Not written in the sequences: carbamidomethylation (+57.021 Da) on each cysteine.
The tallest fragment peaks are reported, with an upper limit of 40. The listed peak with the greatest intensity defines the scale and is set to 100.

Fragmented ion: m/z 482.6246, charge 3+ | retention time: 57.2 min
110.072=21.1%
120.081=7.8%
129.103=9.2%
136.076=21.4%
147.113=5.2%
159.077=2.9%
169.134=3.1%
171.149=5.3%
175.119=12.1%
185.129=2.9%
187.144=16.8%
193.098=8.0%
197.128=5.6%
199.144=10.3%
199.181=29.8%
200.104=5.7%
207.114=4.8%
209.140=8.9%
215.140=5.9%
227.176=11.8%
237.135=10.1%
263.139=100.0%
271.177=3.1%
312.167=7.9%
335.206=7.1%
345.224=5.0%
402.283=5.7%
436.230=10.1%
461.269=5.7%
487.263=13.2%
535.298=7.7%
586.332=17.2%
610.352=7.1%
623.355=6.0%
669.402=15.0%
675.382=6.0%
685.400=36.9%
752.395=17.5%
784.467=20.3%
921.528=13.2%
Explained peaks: 175.119 is y1 | 487.263 is y5 | 586.332 is y6 | 685.400 is y7 | 784.467 is y8 | 921.528 is y9 | 461.269 is y9++ | 610.352 is y13++ | 227.176 is b2 | 312.167 is y3-NH3 | 207.114 is y4-NH3++ | 199.181 is a2 | 200.104 is int(AAG) | 110.072 is imm. H
Rank 1: ILAAGVHVVVGTPGR, probability 99%
Theoretical neutral mass: 1444.8514 Da
Bond coverage: 7 of 14
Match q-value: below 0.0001
Source protein: RNA helicase (LOC101244494, A0A3Q7GY20)
Position in protein: 157-171
Precursor neutral mass: 1444.852 Da
Order not fixed by the main ion series: A3-V6, G11-G14

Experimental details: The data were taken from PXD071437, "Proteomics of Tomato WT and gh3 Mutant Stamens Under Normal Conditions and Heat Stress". The sample was sourced from Solanum lycopersicum. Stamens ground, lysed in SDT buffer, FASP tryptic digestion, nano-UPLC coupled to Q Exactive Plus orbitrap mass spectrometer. The sample: strain: Micro-Tom; material: stamens from 10 mm floral buds. The proteins were cleaved with trypsin.